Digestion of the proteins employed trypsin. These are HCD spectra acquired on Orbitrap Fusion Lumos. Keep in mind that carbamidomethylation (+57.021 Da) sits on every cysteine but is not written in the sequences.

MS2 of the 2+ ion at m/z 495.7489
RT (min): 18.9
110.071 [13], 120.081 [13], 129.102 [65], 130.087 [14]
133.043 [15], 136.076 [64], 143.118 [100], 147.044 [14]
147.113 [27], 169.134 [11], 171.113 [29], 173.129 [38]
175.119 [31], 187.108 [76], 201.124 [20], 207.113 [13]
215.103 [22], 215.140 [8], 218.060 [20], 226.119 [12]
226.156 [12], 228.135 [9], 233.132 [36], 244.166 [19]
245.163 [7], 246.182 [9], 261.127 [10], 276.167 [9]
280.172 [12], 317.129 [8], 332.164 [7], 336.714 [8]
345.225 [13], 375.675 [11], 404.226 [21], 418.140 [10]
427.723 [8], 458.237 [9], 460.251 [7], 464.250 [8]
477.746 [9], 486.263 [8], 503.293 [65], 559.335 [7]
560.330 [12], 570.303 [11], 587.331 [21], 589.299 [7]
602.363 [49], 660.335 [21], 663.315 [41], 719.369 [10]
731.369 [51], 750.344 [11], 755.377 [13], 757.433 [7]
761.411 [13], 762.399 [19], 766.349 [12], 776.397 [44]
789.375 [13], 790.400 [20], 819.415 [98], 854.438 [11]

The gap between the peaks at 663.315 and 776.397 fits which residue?
A residue mass of 113.084, that of leucine or isoleucine (L/I), matches the observed gap of 113.082.

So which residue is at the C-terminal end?
Lysine, i.e. K.

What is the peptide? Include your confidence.
DVICQEVK
Chance of being right: 95%
Lower-ranked matches: -

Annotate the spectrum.
y1	147.113
y2	246.182
y5	663.315
y5^2+	332.164
y6	776.397
b2	215.103
y1-18	129.102
y1-17	130.087
a2	187.108
C(cam) immonium	133.043
Likely interfering peptide: GIGCVVQTR (2+), giving b2 171.113, y1 175.119, b3 228.135, y2 276.167, y3 404.226, y4 503.293, y5 602.363, y6 762.399, y7 819.415